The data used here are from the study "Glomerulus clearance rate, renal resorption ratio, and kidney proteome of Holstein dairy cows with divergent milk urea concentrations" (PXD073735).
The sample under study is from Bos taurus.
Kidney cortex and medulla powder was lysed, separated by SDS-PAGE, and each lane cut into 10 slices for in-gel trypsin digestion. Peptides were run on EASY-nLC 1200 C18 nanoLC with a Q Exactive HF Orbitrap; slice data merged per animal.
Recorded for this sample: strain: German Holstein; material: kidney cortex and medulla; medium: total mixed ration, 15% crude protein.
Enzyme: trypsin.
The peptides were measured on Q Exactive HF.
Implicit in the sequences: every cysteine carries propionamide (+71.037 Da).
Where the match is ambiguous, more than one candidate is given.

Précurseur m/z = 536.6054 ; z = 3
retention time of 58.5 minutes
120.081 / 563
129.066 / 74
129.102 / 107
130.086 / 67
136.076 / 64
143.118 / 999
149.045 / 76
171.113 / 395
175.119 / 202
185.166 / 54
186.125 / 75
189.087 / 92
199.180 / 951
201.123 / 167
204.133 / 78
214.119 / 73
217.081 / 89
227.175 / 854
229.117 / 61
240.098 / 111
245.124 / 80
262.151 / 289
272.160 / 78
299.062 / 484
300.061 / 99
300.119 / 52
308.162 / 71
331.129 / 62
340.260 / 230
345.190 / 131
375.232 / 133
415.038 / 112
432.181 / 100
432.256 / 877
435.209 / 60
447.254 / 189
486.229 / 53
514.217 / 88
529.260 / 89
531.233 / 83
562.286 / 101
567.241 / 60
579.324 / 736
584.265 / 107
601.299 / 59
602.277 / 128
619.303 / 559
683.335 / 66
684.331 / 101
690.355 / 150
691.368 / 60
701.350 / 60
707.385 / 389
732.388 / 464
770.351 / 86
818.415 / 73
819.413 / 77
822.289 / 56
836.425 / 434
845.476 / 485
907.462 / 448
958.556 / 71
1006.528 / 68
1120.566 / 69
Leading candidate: GITSENVAEQFGISR [99%]
PTMs: none | Formula: C68H110N20O25 | Calculated monoisotopic mass: 1606.7951 Da | Error: -0.5 ppm | Bonds covered: 12 of 14 | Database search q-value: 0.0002 | From protein: Acetyl-CoA acyltransferase 1 (ACAA1, Q3ZC41) | Taxon: Bos taurus
What each peak is: 175.119: y1, 262.151: y2, 375.232: y3, 432.256: y4, 579.324: y5, 707.385: y6, 836.425: y7, 907.462: y8, 1006.528: y9, 1120.566: y10, 171.113: b2, 272.160: b3, 602.277: b6, 701.350: b7, 245.124: y2-NH3, 690.355: y6-NH3, 345.190: y6-H2O++, 818.415: y7-H2O, 584.265: b6-H2O, 683.335: b7-H2O, 143.118: a2, 186.125: int NV-CO, 189.087: int TS, 201.123: int IS, 214.119: int NV, 217.081: int SE, 120.081: imm(F)